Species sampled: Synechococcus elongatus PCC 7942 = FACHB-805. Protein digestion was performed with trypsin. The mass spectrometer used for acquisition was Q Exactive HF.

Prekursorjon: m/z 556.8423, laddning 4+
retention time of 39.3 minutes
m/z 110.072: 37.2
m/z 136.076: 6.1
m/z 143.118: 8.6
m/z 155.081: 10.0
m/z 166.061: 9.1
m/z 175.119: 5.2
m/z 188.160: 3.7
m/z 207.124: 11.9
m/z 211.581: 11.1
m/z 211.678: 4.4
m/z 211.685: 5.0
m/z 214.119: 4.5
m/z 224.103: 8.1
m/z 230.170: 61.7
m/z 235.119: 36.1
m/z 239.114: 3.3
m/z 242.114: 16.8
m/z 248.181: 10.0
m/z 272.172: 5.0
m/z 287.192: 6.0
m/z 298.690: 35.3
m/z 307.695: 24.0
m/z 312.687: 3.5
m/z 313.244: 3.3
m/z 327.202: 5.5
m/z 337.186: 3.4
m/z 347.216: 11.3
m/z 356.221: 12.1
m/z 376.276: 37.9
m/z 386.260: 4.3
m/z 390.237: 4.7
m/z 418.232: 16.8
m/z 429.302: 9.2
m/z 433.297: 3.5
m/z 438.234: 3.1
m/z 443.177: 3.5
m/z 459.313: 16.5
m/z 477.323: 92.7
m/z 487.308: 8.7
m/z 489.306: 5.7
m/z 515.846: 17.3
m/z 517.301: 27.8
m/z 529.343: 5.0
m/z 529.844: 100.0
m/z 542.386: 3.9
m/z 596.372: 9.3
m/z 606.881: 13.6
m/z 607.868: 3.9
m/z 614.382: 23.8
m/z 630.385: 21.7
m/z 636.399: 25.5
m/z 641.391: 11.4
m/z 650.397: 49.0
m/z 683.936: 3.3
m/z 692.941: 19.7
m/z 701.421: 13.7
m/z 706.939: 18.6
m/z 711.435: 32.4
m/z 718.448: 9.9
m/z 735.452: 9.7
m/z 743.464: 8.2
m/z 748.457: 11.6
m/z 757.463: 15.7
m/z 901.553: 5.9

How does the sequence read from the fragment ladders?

For precursor m/z 556.8423 and charge 4+: neutral mass 2223.340 Da.

For the y series, read from the C-terminus and start from water plus a proton (19.018):
y1 376.276: +357.258 = K(+229.16)
y2 477.323: +101.047 = T
y3 614.382: +137.059 = H
y4 711.435: +97.053 = P
The whole peptide (MH+) lies 1512.91 above the last y ion, matching an unresolved gap

b series read N-terminus first; origin at a proton (1.007):
b1 287.192: +286.185 = G with the terminal +229.16
b2 418.232: +131.040 = M
b3 517.301: +99.069 = V
b4 630.385: +113.084 = L/I
b5 701.421: +71.036 = A

From b 701.421, y 711.435 and the neutral mass: 812.50 = an unresolved gap

Reading, N- to C-terminus: [+229.1629]-GMVLA<812.50>PHTK[+229.1629] (unresolved stretches are given as masses). L stands for leucine or isoleucine, which have the same mass.

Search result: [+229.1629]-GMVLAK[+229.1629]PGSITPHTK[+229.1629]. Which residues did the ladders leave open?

- K[+229.1629]PGSIT: calculated 812.496, observed 812.50
Total: 2223.338 Da calculated, 2223.340 Da from the precursor.

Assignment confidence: 99%
Ions assigned: immonium H 110.072 | int(PG) 155.081 | int(PH-28) 207.124 | int(PGS-18) 224.103 | intact tag 230.170 | int(PH) 235.119 | int(HT) 239.114 | int(PGS) 242.114 | b1 287.192 | y3-18(2+) 298.690 | y3(2+) 307.695 | y4-18(2+) 347.216 | y4(2+) 356.221 | y1 376.276 | a2 390.237 | b2 418.232 | int(AK[+229.1629]) 429.302 | y2-18 459.313 | y2 477.323 | a3 489.306 | b3 517.301 | b6(2+) 529.844 | int(LAK[+229.1629]) 542.386 | y3-18 596.372 | b8(2+) 606.881 | y3 614.382 | b4 630.385 | b9-18(2+) 641.391 | b9(2+) 650.397 | b5 701.421 | b10(2+) 706.939 | y4 711.435 | b11-18(2+) 748.457 | b11(2+) 757.463